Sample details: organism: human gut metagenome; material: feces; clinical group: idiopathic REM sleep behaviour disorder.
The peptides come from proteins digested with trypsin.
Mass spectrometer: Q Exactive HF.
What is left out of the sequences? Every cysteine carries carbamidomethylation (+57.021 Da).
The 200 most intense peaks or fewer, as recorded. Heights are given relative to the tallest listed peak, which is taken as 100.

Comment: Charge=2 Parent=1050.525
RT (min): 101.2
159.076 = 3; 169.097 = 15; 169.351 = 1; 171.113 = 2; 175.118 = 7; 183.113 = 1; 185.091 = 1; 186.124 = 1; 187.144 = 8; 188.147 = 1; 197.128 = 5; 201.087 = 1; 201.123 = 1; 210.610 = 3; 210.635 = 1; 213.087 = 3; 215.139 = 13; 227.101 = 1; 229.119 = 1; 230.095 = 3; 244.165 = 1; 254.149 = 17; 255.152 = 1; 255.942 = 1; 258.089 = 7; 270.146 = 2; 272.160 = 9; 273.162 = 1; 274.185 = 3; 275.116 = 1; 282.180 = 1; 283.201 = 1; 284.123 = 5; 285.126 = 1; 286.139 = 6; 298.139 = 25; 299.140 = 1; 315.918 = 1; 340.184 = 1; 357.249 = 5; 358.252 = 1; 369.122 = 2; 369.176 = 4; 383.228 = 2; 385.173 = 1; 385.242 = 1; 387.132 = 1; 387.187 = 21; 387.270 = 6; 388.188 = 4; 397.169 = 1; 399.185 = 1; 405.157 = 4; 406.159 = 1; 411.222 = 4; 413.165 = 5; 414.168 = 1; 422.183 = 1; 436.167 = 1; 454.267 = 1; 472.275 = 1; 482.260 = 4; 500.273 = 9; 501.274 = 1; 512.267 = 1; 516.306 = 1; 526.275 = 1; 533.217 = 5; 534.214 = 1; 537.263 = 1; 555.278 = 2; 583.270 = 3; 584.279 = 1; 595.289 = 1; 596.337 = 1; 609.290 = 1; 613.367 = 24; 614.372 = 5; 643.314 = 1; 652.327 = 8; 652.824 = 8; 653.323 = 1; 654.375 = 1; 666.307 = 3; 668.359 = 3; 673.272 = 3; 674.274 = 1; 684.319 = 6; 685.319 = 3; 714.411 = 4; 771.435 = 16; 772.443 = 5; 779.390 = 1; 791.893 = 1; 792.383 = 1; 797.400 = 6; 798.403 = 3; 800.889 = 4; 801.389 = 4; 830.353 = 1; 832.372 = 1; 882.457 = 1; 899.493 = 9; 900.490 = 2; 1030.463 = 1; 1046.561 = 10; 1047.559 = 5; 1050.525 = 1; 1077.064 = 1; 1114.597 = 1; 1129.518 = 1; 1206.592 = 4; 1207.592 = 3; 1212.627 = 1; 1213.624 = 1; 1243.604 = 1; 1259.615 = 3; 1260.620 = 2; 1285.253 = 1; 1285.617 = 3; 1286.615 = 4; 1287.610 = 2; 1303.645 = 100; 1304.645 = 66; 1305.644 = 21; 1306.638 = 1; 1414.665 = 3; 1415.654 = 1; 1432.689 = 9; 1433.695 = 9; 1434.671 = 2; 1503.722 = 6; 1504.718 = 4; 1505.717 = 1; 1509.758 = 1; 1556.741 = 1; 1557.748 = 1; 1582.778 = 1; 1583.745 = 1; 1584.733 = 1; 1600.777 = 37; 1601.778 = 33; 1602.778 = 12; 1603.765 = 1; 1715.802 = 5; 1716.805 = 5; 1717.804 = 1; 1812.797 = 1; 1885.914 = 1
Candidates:
- ITGLDPAEPCFQGTPELVR | 99%
Calculated monoisotopic mass: 2099.0357 Da
Bonds covered: 16 of 18
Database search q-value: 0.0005
Order taken from the database: I1-T2, P15-E16
Assigned peaks: y11 (1303.645) | y11 M+1 (1304.645) | y14 (1600.777) | y14 M+1 (1601.778) | int PAE (298.139) | y5 (613.367) | y11 M+2 (1305.644) | int TGLD (387.187) | b3-H2O (254.149) | y7 (771.435) | int PA (169.097) | b2 (215.139) | y14 M+2 (1602.778) | y9 (1046.561) | y8 (899.493) | b5 (500.273) | y12 (1432.689) | y12 M+1 (1433.695) | b3 (272.160) | y11 2+ M+1 (652.824) | a2 (187.144) | y11 2+ (652.327) | y1 (175.118) | int PC (258.089) | y3 (387.270) | int GLD (286.139) | b8 (797.400) | y13 (1503.722) | int DPA (284.123) | y5 M+1 (614.372) | int DPAE (413.165) | y15 M+1 (1716.805) | y7 M+1 (772.443) | y9 M+1 (1047.559) | a4 (357.249) | b2-H2O (197.128) | y15 (1715.802) | int PCFQ (533.217) | y13 M+1 (1504.718) | y14 2+ (800.889) | y11-NH3 (1286.615) | b5-H2O (482.260) | y10 (1206.592) | int TGLD M+1 (388.188) | y6 (714.411) | int PCF (405.157) | y14 2+ M+1 (801.389) | int PC-CO (230.095) | int DP (213.087) | y2 (274.185) | b7 (668.359) | int TG (159.076) | b8 M+1 (798.403) | y12-H2O (1414.665) | y10 M+1 (1207.592) | y11-NH3 M+1 (1287.610) | int GL (171.113) | y8 M+1 (900.490) | int EPC-H2O (369.122) | b5 M+1 (501.274) | y15 M+2 (1717.804) | b8-H2O (779.390) | y11 2+ M+2 (653.323) | int PAE M+1 (299.140) | y14-NH3 (1583.745) | int LD (229.119) | y14-NH3 2+ (792.383) | y13 M+2 (1505.717) | y8-NH3 (882.457) | y14-H2O 2+ (791.893) | b4 (385.242) | int LD-CO (201.123) | y5-NH3 (596.337) | b3 M+1 (273.162) | precursor 2+ (1050.525) | b3-H2O M+1 (255.152) | int EPC (387.132) | y11-H2O 2+ (643.314) | int CFQ (436.167) | int EP (227.101) | int DP-CO (185.091) | y11 M+3 (1306.638) | int AE (201.087) | int GTPE (385.173) | a5 (472.275) | y17 (1885.914) | y14-H2O (1582.778) | y10-NH3 2+ (595.289) | int DPAE M+1 (414.168) | a4 M+1 (358.252) | int PCF M+1 (406.159) | int PEL (340.184) | a3 (244.165) | a2 M+1 (188.147) | int DPA M+1 (285.126)